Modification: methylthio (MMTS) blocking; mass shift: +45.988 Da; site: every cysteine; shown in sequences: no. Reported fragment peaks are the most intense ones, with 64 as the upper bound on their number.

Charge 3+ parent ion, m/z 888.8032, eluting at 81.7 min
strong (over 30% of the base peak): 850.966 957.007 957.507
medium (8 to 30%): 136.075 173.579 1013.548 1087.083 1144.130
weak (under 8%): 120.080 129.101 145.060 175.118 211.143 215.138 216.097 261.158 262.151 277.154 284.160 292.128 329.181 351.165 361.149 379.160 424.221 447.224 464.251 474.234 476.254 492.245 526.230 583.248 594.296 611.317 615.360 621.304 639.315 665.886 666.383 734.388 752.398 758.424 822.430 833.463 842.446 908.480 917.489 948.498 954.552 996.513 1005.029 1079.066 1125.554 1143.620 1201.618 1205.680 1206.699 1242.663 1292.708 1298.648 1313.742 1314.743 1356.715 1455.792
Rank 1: SGAYLFLPDGQGQPYVSLRPPFVR 0.99
Monoisotopic mass: 2663.3860 Da; Precursor mass error: +0.7 ppm; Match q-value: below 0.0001; Order not shown by the fragments: S1-G2, G10-Q11, G12-Q13, P14-R19, P20-V23
Fragment assignments:
* 175.118 = y1+
* 615.360 = y5+
* 665.886 = y11++
* 758.424 = y13++
* 850.966 = y15++
* 908.480 = y16++
* 957.007 = y17++
* 1013.548 = y18++
* 1087.083 = y19++
* 1143.620 = y20++
* 145.060 = b2+
* 216.097 = b3+
* 379.160 = b4+
* 492.245 = b5+
* 639.315 = b6+
* 752.398 = b7+
* 954.552 = y8-NH3+
* 1313.742 = y11-NH3+
* 842.446 = y15-NH3++
* 948.498 = y17-NH3++
* 1005.029 = y18-NH3++
* 361.149 = b4-H2O+
* 474.234 = b5-H2O+
* 621.304 = b6-H2O+
* 734.388 = b7-H2O+
* 351.165 = a4+
* 464.251 = a5+
* 611.317 = a6+
* 211.143 = LP internal
* 261.158 = LF internal
* 277.154 = YL internal
* 292.128 = GAY internal
* 424.221 = YLF internal
* 447.224 = PYVS internal
* 583.248 = PDGQGQ internal
* 120.080 = F immonium
* 136.075 = Y immonium
* 666.383 = y11++ 13C
* 957.507 = y17++ 13C
* 1144.130 = y20++ 13C
* 1314.743 = y11-NH3+ 13C

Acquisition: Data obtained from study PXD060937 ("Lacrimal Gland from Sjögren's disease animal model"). Taxon: Mus musculus. Sample details: material: lacrimal gland; strain: BALB/c; health: healthy control; time: 38 weeks of age; extract: urea lysate, S-Trap tryptic digest. Protein cleavage by trypsin. MS instrument: Orbitrap Fusion ETD | fragmentation: HCD.